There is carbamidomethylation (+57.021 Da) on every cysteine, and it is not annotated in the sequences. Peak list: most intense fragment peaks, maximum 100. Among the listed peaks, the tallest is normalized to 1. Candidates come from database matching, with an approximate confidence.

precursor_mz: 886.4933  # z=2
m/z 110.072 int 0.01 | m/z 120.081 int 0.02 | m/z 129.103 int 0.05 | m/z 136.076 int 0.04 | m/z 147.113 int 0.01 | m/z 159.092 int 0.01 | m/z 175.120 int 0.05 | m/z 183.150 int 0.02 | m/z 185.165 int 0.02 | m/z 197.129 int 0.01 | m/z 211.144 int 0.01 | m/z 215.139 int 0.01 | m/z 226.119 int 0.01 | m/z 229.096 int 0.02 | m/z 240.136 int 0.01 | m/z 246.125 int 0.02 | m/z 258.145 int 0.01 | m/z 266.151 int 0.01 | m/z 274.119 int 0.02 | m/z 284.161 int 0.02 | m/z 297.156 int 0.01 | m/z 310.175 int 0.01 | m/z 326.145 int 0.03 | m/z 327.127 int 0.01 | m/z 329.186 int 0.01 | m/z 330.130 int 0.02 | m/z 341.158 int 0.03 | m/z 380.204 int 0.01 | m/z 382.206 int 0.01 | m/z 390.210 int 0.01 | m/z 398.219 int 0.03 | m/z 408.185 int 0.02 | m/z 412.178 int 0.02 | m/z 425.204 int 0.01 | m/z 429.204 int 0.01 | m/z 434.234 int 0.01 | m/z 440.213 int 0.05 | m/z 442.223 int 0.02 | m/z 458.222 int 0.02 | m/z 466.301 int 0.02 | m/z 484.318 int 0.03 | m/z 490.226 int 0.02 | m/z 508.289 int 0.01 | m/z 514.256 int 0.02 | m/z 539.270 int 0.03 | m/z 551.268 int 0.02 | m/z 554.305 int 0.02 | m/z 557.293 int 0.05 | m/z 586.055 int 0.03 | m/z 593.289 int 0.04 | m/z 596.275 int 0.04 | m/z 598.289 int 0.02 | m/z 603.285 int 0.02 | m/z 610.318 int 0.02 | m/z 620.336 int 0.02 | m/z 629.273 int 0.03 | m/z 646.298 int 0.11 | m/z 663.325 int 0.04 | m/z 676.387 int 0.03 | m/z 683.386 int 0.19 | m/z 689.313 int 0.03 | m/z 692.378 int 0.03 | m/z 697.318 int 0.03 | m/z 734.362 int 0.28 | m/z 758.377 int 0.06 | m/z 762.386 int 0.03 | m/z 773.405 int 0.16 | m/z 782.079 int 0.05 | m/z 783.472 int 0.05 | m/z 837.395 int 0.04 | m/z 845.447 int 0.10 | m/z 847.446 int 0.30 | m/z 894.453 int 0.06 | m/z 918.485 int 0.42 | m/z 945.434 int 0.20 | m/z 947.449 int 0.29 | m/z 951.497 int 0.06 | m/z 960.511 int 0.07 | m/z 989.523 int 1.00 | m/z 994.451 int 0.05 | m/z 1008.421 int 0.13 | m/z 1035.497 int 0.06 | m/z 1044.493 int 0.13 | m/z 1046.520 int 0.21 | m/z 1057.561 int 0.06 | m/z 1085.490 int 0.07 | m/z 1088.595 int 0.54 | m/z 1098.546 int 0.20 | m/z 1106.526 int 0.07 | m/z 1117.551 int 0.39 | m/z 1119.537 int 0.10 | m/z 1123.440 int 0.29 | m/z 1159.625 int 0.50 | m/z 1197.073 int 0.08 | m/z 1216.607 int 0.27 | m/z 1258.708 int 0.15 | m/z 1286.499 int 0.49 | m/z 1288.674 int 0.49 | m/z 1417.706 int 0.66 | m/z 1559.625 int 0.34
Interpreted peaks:
m/z 175.120: y1 +R
m/z 390.210: y3 +SQ
m/z 663.325: y5 +CL
m/z 734.362: y6 +A
m/z 847.446: y7 +I
m/z 918.485: y8 +A
m/z 989.523: y9 +A
m/z 1088.595: y10 +V
m/z 1159.625: y11 +A
m/z 1288.674: y12 +E
m/z 1417.706: y13 +E
m/z 773.405: y14²⁺ +K
m/z 484.318: b4
m/z 783.472: b7 +EAV
m/z 646.298: y5-NH3
m/z 466.301: b4-H2O
m/z 683.386: b13-NH3²⁺
m/z 240.136: internal KE-H2O
m/z 258.145: internal KE
m/z 330.130: internal EEA
m/z 458.222: internal KEEA
Candidate sequences:
* LLKEEAVAAIACLSQR (prob. 99%)
PTMs: only the fixed ones; Cleavages seen: 12 of 15; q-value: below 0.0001; Residues the ladder does not order: C12-L13, S14-Q15

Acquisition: Species listed for the study: Homo sapiens and Toxoplasma gondii RH. The proteins had been digested by trypsin. MS/MS acquired on Q Exactive HF.